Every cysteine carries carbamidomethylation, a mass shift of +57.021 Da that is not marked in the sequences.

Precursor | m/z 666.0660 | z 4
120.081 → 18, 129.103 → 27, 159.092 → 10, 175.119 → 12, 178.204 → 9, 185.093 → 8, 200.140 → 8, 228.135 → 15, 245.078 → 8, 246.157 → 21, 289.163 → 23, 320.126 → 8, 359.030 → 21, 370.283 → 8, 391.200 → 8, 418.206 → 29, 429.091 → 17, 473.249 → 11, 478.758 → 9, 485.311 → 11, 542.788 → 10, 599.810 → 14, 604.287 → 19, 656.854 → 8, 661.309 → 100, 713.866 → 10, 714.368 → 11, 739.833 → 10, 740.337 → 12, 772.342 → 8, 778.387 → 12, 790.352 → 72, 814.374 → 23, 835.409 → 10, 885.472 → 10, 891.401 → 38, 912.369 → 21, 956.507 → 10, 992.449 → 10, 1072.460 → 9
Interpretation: KIKN[+0.9840]SPSEAQNLDENTTEGWENR (98%)
Chemical formula: C110H173N33O44; Theoretical neutral mass: 2660.2314 Da; Error: +1.3 ppm; Share of listed intensity explained: 68%; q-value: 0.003; Protein match: Histone-lysine N-methyltransferase SETD5 (SETD5, Q9C0A6); Organism: Homo sapiens; Measured neutral mass: 2660.235 Da; Residues the ladder does not order: K1-K3, S5-E8, L12-D13
Fragment annotation: 175.119 [y1 +R] | 289.163 [y2 +N] | 418.206 [y3 +E] | 604.287 [y4 +W] | 661.309 [y5 +G] | 790.352 [y6 +E] | 891.401 [y7 +T] | 992.449 [y8 +T] | 370.283 [b3 +KIK] | 485.311 [b4 +N[+0.9840]] | 885.472 [b8] | 956.507 [b9 +A] | 478.758 [b9++] | 542.788 [b10++ +Q] | 599.810 [b11++ +N] | 713.866 [b13++ +LD] | 778.387 [b14++ +E] | 835.409 [b15++ +N] | 772.342 [y6-H2O] | 185.093 [SP internal] | 200.140 [NL-CO internal] | 228.135 [NL internal] | 245.078 [DE internal] | 159.092 [imm W] | 714.368 [b13++ M+1]

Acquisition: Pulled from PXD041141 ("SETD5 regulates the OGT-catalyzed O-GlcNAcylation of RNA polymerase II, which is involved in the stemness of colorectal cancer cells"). The sample analysed here came from Homo sapiens. The study asks how SETD5 drives stemness of colorectal cancer cells and whether it mediates OGT-catalyzed O-GlcNAcylation of RNA polymerase II. For mass spectrometry, Flag-tagged SETD5 was expressed in HEK293T cells together with OGT under OGA inhibitor (Thiamet-G) treatment, immunoprecipitated, and gel-digested to map its O-GlcNAcylation sites. Sample details: material: cells; genotype: overexpression of Flag-tagged SETD5 and OGT; treatment: Thiamet-G (OGA inhibitor); extract: anti-FLAG immunoprecipitation, SETD5 gel band in-gel tryptic digest. Protease used: trypsin. The spectra come from Orbitrap Fusion Lumos, and fragmentation was by HCD.